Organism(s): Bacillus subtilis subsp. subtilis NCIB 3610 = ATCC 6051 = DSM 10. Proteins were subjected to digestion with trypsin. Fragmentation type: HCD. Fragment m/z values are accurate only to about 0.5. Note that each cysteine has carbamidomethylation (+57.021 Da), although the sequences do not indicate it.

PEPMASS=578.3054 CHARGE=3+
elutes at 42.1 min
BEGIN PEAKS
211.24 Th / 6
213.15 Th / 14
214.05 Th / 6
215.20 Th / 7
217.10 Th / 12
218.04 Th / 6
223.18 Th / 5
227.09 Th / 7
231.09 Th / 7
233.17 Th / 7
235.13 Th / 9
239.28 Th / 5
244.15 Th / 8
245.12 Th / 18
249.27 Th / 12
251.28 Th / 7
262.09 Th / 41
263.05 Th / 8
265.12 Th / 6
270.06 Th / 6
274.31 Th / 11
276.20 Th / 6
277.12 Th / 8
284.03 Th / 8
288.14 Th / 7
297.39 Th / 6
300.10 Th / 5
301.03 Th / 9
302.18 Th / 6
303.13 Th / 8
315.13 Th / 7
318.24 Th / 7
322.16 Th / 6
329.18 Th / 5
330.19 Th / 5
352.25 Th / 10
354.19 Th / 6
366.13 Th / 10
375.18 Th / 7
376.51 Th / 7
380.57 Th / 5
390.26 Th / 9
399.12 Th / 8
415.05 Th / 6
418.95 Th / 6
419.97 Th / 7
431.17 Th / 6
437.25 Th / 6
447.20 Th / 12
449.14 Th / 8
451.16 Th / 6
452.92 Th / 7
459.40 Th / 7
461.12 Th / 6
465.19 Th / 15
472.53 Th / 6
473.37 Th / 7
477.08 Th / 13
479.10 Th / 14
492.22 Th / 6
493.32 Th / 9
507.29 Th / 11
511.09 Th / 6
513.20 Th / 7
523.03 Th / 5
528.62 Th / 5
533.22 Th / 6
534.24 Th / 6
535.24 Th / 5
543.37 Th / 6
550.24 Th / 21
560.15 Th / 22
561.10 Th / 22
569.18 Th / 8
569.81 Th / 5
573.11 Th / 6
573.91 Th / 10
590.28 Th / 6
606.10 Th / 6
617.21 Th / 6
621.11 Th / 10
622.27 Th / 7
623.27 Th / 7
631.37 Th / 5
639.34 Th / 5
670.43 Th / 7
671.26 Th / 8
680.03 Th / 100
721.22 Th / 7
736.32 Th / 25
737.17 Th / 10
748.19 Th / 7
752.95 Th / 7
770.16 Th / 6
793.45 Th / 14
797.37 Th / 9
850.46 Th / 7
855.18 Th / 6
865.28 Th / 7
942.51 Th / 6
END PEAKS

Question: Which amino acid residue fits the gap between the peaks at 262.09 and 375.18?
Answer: gap=113.09; residue=leucine or isoleucine (L/I); residue mass=113.08

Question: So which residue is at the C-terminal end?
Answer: Arginine, R.

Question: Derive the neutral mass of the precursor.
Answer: With 1.00728 as the proton mass, (m/z − 1.00728) × 3 = 1731.894 Da.

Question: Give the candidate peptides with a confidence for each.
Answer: FNIPDRLEGTLSSAGR
Estimated confidence: 99%

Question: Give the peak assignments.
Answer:
303.13: y3
390.26: y4
477.08: y5
590.28: y6
573.91: y11²⁺
680.03: y13²⁺
736.32: y14²⁺
793.45: y15²⁺
262.09: b2
375.18: b3
493.32: b8²⁺
244.15: b2-H2O
245.12: b2-NH3
569.18: b5-H2O